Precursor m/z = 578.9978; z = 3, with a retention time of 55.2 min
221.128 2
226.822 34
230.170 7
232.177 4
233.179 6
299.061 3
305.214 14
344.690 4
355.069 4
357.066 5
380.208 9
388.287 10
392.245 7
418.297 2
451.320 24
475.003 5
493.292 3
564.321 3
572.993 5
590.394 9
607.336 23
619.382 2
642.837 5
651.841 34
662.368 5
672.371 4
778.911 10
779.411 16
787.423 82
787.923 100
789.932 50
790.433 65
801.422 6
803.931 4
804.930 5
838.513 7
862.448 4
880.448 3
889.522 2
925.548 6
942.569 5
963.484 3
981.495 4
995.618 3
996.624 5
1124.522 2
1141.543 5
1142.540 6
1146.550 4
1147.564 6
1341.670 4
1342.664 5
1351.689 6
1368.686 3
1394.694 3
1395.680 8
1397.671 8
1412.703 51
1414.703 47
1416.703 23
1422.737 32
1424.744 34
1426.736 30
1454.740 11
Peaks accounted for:
- 305.214: tag ion
- 392.245: b1
- 451.320: y1
- 493.292: b2
- 572.993: precursor-H2O^3
- 590.394: y2-NH3
- 607.336: b3
- 642.837: b8^2
- 672.371: y8^2
- 838.513: y4-NH3
- 880.448: b5
- 925.548: y5-NH3
- 942.569: y5
- 963.484: b6-H2O
- 981.495: b6
Hits:
1) [TMTpro]-STNWSTFRK[TMTpro] | 0.90
Molecular formula: C66[13C]14H125N17[15N]4O21 | Monoisotopic mass: 1733.9710 Da | Mass error: +0.3 ppm | Explained intensity: 13% | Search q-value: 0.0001 | From protein: Fibronectin type-III domain-containing protein (Bd3610, Q6MHD9) | Residues: 136-144 | Species: Bdellovibrio bacteriovorus | Precursor neutral mass: 1733.972 Da

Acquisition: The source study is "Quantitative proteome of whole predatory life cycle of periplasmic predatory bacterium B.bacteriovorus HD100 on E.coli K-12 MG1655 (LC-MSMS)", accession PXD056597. In terms of species, the sample is from Bdellovibrio bacteriovorus HD100. The study measures the proteome of the predatory bacterium Bdellovibrio bacteriovorus HD100 across its whole predatory life cycle on Escherichia coli K-12 MG1655 prey, sampling from 15 min to 7 h after mixing, plus attack-phase predator and prey-only controls. Each biological replicate (five in total) was TMTpro 18-plex labelled with a pooled reference, then fractionated at high pH before LC-MS/MS. Sample details: strain: HD100 and K-12 MG1655; material: cell pellet; genotype: wild type; medium: Ca/HEPES buffer. For digestion, trypsin was used. The mass spectrometer was Orbitrap Fusion Lumos.